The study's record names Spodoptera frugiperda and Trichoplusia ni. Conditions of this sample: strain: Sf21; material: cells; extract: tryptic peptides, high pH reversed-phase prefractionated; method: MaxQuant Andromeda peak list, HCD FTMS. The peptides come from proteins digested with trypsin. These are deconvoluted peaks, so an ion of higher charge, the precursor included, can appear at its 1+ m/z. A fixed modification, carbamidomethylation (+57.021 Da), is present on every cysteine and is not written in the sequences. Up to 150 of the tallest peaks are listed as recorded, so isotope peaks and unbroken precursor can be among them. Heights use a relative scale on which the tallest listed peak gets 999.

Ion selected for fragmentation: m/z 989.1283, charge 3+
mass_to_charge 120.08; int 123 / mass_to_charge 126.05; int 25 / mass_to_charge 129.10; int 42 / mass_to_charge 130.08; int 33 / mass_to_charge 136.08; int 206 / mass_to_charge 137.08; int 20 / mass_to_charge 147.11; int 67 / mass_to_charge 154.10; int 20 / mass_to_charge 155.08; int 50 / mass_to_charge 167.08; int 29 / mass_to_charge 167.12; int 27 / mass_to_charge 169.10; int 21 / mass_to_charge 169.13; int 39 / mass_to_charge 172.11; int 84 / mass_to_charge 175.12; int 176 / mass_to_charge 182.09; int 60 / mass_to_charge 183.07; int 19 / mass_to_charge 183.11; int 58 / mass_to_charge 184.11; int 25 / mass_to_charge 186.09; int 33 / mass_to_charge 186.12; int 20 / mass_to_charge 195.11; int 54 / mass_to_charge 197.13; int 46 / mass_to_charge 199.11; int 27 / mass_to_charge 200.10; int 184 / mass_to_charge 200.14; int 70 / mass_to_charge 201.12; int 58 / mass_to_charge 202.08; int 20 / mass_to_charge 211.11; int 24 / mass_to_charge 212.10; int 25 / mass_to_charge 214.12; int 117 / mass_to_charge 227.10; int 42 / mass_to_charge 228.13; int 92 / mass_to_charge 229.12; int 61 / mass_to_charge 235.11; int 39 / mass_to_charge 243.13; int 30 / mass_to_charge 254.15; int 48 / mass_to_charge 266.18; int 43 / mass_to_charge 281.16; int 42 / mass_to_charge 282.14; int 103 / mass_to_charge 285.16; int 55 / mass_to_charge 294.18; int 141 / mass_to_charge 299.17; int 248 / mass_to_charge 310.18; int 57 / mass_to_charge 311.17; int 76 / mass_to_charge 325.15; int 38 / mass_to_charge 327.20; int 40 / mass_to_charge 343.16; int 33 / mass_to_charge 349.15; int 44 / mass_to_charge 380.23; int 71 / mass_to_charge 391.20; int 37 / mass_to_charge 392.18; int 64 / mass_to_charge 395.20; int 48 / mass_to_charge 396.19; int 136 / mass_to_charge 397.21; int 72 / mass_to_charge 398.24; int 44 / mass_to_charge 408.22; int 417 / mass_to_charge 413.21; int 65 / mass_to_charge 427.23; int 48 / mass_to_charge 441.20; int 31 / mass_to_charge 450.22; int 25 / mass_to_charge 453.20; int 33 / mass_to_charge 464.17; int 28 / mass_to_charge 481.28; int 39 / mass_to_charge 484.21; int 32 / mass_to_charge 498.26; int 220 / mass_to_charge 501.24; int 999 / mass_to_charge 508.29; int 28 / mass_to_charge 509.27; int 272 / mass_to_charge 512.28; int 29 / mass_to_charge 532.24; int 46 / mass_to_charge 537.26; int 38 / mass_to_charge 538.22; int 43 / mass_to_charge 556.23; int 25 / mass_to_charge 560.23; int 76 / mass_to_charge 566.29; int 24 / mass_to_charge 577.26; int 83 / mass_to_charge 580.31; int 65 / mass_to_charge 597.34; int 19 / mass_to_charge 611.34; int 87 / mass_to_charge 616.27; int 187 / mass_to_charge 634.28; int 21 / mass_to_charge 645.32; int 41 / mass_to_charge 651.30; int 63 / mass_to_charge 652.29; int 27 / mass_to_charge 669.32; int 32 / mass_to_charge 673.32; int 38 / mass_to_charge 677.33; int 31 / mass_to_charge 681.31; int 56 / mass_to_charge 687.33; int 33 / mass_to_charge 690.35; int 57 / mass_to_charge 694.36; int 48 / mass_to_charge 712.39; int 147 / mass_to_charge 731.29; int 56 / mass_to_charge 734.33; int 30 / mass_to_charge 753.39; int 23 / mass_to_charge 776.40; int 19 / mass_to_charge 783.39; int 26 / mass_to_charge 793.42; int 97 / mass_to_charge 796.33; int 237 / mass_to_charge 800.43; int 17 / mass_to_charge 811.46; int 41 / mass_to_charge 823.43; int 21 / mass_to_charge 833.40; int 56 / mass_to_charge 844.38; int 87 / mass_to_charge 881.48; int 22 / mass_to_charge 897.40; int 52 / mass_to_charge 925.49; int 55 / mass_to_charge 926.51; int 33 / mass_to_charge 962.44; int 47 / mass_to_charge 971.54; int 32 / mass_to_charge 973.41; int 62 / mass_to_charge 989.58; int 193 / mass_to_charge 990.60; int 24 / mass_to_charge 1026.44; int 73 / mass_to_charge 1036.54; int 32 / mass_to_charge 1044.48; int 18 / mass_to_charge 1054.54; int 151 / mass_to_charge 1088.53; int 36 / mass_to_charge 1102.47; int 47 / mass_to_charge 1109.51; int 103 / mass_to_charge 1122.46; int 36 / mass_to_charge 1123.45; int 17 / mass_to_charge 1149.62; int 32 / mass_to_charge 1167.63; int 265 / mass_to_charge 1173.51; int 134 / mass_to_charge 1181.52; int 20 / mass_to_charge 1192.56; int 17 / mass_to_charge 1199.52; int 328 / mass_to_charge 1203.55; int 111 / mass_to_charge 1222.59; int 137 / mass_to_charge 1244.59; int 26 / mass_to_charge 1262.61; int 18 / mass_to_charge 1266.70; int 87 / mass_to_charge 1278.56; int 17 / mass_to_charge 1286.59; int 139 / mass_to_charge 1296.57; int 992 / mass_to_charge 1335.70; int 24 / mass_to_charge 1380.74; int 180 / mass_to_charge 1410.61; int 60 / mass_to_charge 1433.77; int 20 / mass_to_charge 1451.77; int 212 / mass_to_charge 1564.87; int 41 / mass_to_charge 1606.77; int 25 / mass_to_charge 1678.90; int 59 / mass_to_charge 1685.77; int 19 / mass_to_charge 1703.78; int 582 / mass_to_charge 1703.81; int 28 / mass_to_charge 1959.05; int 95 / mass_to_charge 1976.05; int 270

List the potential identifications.
EVNSGSLLEDFAPPVNPPEEIDDPNDR
Confidence in the match: very strong, 99%

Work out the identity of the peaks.
y1 175.12
y4 501.24
y5 616.27
y7 844.38
y8 973.41
y9 1102.47
y10 1199.52
y11 1296.57
y12 1410.61
y15 1703.78
b2 229.12
b3 343.16
b7 687.33
b10 1044.48
y4-NH3 484.21
y10-H2O 1181.52
y11-H2O 1278.56
y15-H2O 1685.77
b2-H2O 211.11
b3-H2O 325.15
b6-H2O 556.23
b7-H2O 669.32
b8-NH3 783.39
a2 201.12
int. PPV 294.18
int. PVN 311.17
int. PPVN 408.22
int. IDDP 441.20
int. PPEE 453.20
int. PPEEID 681.31
immonium F 120.08

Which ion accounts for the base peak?
Identity of m/z 501.24: y4 - the last 4 residues (PNDR), charge 1+.

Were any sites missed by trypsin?
None present.

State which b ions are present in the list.
b2, b3, b7 and b10.